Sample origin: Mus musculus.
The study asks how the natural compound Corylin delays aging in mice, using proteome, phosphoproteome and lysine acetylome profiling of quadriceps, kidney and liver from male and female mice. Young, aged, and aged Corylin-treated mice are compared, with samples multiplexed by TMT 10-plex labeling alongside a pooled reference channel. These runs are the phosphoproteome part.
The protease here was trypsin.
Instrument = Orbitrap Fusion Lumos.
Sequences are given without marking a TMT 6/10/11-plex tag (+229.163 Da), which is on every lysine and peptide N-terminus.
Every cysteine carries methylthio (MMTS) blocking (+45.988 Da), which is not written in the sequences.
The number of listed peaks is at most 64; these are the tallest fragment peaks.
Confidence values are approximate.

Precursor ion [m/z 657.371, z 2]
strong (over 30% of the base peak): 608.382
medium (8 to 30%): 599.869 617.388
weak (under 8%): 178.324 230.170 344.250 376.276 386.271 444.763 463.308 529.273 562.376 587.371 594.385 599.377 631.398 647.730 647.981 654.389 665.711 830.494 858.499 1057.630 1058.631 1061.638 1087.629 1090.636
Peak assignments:
y1 +K 376.276
y2 +S 463.308
y3 +V 562.376
b1 +R 386.271
y4-98 631.398
y6-98 830.494
b4-98 654.389
p-98(2+) 608.382
cleaved tag 230.170
Rank 1: RAQS[+79.9663]VSK
Match probability: 99%
PTMs: phosphorylation on S4
Molecular formula: C47[13C]8H99N14[15N]2O18P
Calculated monoisotopic mass: 1312.7270 Da
Matched intensity: 65%
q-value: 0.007
Protein's organism: Mus musculus
Neutral mass: 1312.727 Da